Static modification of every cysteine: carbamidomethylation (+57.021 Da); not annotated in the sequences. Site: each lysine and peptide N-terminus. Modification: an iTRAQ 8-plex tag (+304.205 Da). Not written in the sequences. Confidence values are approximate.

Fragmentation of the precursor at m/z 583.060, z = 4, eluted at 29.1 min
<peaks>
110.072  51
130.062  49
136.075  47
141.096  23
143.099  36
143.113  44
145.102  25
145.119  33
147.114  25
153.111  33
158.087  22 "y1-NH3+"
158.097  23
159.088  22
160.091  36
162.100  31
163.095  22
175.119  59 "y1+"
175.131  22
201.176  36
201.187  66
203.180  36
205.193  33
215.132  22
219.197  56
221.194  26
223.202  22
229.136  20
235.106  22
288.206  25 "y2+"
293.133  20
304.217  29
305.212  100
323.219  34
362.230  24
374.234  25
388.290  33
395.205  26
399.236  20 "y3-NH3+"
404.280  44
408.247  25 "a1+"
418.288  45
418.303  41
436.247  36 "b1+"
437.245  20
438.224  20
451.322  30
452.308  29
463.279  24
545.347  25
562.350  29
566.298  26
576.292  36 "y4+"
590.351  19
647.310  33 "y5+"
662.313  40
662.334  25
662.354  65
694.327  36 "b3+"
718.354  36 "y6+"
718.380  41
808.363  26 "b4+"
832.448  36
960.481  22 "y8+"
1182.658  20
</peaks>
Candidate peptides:
#1 MEENEKELAACQLR | 90%
Mods: only the fixed ones
Molecular formula: C83[13C]14H165N27[15N]2O32S2
Bonds covered: 9 of 13
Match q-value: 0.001
Protein: Kinesin-like protein (KIF5B, A0ABI7ZCH8)
Organism: Felis catus
Precursor neutral mass: 2328.211 Da

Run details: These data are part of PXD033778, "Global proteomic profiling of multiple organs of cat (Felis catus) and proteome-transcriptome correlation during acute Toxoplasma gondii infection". Organism(s): Felis catus. The sample: time: 7 days post-infection. Protease: trypsin. The peptides were measured on TripleTOF 5600.